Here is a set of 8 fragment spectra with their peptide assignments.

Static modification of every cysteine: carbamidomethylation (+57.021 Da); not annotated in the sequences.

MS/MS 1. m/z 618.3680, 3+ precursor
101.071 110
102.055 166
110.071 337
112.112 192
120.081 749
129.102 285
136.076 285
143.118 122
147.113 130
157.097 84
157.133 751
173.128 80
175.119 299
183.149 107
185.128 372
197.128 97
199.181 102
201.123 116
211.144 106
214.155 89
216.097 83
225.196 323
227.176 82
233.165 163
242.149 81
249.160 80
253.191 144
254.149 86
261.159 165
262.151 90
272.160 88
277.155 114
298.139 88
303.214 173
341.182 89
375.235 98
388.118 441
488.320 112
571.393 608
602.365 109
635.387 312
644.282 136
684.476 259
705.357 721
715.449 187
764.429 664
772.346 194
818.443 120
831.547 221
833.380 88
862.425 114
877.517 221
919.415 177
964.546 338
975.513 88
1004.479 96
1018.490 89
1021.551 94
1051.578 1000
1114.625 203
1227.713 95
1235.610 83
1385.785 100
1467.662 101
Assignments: {"y(1) +R": 175.119, "y(2) +K": 303.214, "y(5) +ALD": 602.365, "y(6) +L": 715.449, "y(10)": 1114.625, "y(11) +I": 1227.713, "y(13) +GT": 1385.785, "b(2) +QL": 242.149, "a(1)": 101.071, "a(2)": 214.155}
Interpretation: QLLIGTIGDQVLALDKR
Chance of being right: 90%

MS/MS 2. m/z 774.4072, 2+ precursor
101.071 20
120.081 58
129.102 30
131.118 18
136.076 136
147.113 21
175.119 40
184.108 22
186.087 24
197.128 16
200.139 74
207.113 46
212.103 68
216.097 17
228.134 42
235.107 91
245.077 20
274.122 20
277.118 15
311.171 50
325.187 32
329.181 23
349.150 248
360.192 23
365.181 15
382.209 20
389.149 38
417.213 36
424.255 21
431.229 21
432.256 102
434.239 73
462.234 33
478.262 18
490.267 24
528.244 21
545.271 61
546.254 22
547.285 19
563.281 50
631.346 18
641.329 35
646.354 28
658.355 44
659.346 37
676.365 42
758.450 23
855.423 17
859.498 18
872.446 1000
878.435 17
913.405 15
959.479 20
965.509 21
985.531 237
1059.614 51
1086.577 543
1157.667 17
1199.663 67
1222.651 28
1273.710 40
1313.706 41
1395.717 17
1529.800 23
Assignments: {"y(1) +R": 175.119, "y(4) +GSL": 432.256, "y(5) +D": 547.285, "y(6) +V": 646.354, "y(8) +PE": 872.446, "y(9) +L": 985.531, "y(10) +T": 1086.577, "y(11) +I": 1199.663, "y(12) +N": 1313.706, "b(2) +YA": 235.107, "b(3) +N": 349.150, "b(4) +I": 462.234, "b(5) +T": 563.281, "b(6) +L": 676.365, "y(8)-17": 855.423, "b(5)-18": 545.271, "b(5)-17": 546.254, "b(6)-18": 658.355, "b(6)-17": 659.346, "a(2)": 207.113, "a(4)": 434.239, "int AN": 186.087, "int NI-28": 200.139, "int NI": 228.134, "int NIT-18": 311.171, "int NIT": 329.181, "imm Y": 136.076}
Interpretation: YANITLPEVDGSLR
Chance of being right: 99%

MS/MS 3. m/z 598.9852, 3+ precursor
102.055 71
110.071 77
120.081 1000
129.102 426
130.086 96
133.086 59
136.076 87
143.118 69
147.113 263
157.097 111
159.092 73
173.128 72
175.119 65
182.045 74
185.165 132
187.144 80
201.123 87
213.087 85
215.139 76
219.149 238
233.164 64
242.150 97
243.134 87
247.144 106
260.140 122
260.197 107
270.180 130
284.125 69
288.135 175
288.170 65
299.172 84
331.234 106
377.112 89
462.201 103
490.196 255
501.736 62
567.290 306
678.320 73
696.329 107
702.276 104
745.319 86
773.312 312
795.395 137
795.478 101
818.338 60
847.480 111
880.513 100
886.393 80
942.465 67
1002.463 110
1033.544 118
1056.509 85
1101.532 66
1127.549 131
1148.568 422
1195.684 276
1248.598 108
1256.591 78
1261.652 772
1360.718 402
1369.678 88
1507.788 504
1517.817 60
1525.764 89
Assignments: {"y(1) +K": 147.113, "y(5)": 567.290, "y(6) +E": 696.329, "y(7) +V": 795.395, "y(8) +F": 942.465, "y(9) +N": 1056.509, "y(10) +A": 1127.549, "y(11) +E": 1256.591, "y(12) +L": 1369.678, "y(14) +GV": 1525.764, "b(2) +GV": 157.097, "b(3) +I": 270.180, "y(1)-17": 130.086, "y(6)-18": 678.320, "a(2)": 129.102, "int EANF": 462.201, "imm E": 102.055, "imm H": 110.071, "imm F": 120.081}
Interpretation: GVIGVLEANFVEPAHDK
Chance of being right: 99%

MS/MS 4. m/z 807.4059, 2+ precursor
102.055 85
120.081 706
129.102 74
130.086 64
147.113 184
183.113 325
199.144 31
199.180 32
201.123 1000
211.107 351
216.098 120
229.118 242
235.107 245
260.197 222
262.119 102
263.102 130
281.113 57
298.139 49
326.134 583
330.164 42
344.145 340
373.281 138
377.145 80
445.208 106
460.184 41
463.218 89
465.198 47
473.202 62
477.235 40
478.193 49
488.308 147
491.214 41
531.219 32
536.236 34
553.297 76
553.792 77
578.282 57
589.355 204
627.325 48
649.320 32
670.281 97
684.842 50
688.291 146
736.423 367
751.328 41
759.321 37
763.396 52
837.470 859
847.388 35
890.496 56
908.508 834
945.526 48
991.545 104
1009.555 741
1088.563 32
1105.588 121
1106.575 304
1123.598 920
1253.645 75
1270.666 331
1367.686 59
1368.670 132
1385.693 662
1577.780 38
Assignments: {"y(1) +K": 147.113, "y(2) +L": 260.197, "y(3) +I": 373.281, "y(4) +D": 488.308, "y(5) +T": 589.355, "y(6) +F": 736.423, "y(7) +T": 837.470, "y(8) +A": 908.508, "y(9) +T": 1009.555, "y(10) +N": 1123.598, "y(11) +F": 1270.666, "y(12) +D": 1385.693, "b(2) +EV": 229.118, "b(3) +D": 344.145, "b(4) +F": 491.214, "y(1)-18": 129.102, "y(1)-17": 130.086, "y(8)-18": 890.496, "y(9)-18": 991.545, "y(10)-18": 1105.588, "y(10)-17": 1106.575, "y(10)-18(2+)": 553.297, "y(10)-17(2+)": 553.792, "y(11)-17": 1253.645, "y(11)-17(2+)": 627.325, "y(12)-18": 1367.686, "y(12)-17": 1368.670, "y(12)-17(2+)": 684.842, "b(2)-18": 211.107, "b(3)-18": 326.134, "b(4)-18": 473.202, "b(6)-18": 688.291, "a(1)": 102.055, "a(2)": 201.123, "a(4)": 463.218, "int NT": 216.098, "int DF-28": 235.107, "int FN": 262.119, "int DF": 263.102, "int TDI": 330.164, "int DFN": 377.145, "int TFTD": 465.198, "int FTDI": 477.235, "int DFNT": 478.193, "imm F": 120.081}
Interpretation: EVDFNTATFTDILK
Chance of being right: 99%

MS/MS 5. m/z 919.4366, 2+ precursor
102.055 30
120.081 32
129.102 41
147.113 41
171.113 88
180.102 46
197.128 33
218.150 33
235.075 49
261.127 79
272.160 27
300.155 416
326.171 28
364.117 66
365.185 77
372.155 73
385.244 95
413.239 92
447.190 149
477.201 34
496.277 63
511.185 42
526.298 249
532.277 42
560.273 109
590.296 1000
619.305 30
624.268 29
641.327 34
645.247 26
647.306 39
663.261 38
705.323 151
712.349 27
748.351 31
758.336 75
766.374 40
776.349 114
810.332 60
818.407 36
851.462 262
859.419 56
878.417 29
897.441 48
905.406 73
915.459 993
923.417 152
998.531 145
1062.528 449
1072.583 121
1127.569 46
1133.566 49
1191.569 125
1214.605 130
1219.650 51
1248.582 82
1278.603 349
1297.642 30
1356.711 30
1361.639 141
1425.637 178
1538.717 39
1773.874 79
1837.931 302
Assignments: {"y(1) +K": 147.113, "y(2) +A": 218.150, "y(3) +M[Oxidation]": 365.185, "y(5) +PQ": 590.296, "y(6) +D": 705.323, "y(7) +L": 818.407, "y(8) +P": 915.459, "y(9) +F": 1062.528, "y(10) +E": 1191.569, "y(11) +S": 1278.603, "y(12) +M[Oxidation]": 1425.637, "y(13) +I": 1538.717, "b(2) +LG": 171.113, "b(3) +E": 300.155, "b(4) +I": 413.239, "b(5) +M[Oxidation]": 560.273, "b(6) +S": 647.306, "b(7) +E": 776.349, "b(8) +F": 923.417, "b(11) +PLD": 1248.582, "y(1)-18": 129.102, "y(5)-64": 526.298, "y(6)-64": 641.327, "y(8)-64": 851.462, "y(8)-18": 897.441, "y(9)-64": 998.531, "y(10)-64": 1127.569, "y(11)-64": 1214.605, "y(12)-64": 1361.639, "b(5)-64": 496.277, "b(7)-64": 712.349, "b(7)-18": 758.336, "b(8)-64": 859.419, "b(8)-18": 905.406, "a(3)": 272.160, "a(4)": 385.244, "a(5)": 532.277, "a(7)": 748.351, "int M[Oxidation]S": 235.075, "int IM[Oxidation]": 261.127, "int PLD": 326.171, "int M[Oxidation]SE": 364.117, "int GEIM[Oxidation]": 447.190, "int EIM[Oxidation]S": 477.201, "int M[Oxidation]SEF": 511.185, "imm E": 102.055, "imm F": 120.081}
Interpretation: LGEIM[Oxidation]SEFPLDPQM[Oxidation]AK
Chance of being right: 99%

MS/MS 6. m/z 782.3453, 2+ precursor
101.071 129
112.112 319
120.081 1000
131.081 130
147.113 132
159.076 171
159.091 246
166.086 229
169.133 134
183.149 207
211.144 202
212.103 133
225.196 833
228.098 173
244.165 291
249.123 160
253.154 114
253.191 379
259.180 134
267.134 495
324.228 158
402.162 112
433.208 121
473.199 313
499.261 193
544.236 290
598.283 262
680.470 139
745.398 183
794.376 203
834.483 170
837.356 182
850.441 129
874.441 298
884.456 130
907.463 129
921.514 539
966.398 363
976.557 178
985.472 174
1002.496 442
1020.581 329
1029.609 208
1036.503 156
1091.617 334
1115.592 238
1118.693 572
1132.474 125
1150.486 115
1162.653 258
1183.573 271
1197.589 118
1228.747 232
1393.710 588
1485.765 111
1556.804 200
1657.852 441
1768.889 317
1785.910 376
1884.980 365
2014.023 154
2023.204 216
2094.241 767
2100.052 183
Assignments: {"y(1) +F": 166.086, "y(2) +T": 267.134, "y(5) +PSF": 598.283, "b(7)": 837.356, "b(8) +E": 966.398, "b(10) +PS": 1150.486, "y(2)-18": 249.123, "b(10)-18": 1132.474, "imm F": 120.081, "imm W": 159.091}
Interpretation: FAWAM[Oxidation]DVEPSFTF
Chance of being right: 90%

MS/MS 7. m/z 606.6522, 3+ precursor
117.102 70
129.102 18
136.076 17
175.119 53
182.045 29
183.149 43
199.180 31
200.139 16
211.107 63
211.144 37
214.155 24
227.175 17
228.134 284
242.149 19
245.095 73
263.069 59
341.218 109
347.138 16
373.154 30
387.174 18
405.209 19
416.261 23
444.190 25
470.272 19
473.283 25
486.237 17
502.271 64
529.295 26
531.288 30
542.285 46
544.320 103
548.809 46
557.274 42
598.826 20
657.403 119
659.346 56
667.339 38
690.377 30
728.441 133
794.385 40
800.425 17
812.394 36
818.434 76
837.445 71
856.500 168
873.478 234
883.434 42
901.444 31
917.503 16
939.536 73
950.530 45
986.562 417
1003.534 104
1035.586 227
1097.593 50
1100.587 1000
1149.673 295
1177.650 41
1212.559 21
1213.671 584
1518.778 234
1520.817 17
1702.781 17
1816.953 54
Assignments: {"y(4)": 405.209, "y(7) +TAL": 690.377, "y(9) +GA": 818.434, "y(10) +V": 917.503, "b(2) +QI": 242.149, "b(4) +PM[Oxidation]": 486.237, "b(5) +A": 557.274, "b(9)": 901.444, "y(1)-18": 129.102, "y(9)-18": 800.425, "b(8)-18": 812.394, "b(9)-64": 837.445, "b(9)-18": 883.434, "a(2)": 214.155}
Interpretation: QIPM[Oxidation]AATTAVGATALSNGK
Chance of being right: 90%

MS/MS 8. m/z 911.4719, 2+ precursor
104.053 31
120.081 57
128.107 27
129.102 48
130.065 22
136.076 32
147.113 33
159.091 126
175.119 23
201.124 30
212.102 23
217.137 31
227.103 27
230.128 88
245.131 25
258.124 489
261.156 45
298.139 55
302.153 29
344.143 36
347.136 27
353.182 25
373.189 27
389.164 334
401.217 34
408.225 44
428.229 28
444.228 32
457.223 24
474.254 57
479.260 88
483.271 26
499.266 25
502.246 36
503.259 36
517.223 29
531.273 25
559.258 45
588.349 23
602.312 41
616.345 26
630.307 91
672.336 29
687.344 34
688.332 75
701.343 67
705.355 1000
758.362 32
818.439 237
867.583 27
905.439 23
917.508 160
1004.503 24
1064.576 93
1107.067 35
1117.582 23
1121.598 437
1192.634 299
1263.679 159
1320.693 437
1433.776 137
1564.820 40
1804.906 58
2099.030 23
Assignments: {"y(1) +K": 147.113, "y(2) +N": 261.156, "y(3) +F": 408.225, "y(4) +A": 479.260, "y(6) +PE": 705.355, "y(7) +I": 818.439, "y(8) +V": 917.508, "y(9) +F": 1064.576, "y(10) +G": 1121.598, "y(11) +A": 1192.634, "y(12) +A": 1263.679, "y(13) +G": 1320.693, "y(14) +L": 1433.776, "y(15) +M": 1564.820, "b(2) +WA": 258.124, "b(3) +M": 389.164, "b(4) +L": 502.246, "b(6) +GA": 630.307, "b(7) +A": 701.343, "b(8) +G": 758.362, "b(9) +F": 905.439, "b(10) +V": 1004.503, "b(11) +I": 1117.582, "y(1)-18": 129.102, "y(6)-18": 687.344, "y(6)-17": 688.332, "a(2)": 230.128, "a(4)": 474.254, "a(6)": 602.312, "int ML-28": 217.137, "int PE": 227.103, "int ML": 245.131, "int PEA": 298.139, "int MLG": 302.153, "int AMLG": 373.189, "imm M": 104.053, "imm F": 120.081, "imm W": 159.091}
Interpretation: WAMLGAAGFVIPEAFNK
Chance of being right: 98%

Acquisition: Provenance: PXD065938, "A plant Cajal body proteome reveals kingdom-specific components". The sample was obtained from Nicotiana benthamiana. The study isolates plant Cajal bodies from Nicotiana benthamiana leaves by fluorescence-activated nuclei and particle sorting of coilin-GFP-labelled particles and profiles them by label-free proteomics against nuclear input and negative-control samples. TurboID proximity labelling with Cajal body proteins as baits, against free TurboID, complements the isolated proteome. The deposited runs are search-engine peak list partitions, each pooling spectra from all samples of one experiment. The proteins underwent trypsin digestion. Peaks come from MaxQuant's processed lists, in which most multiply charged fragments are given as 1+.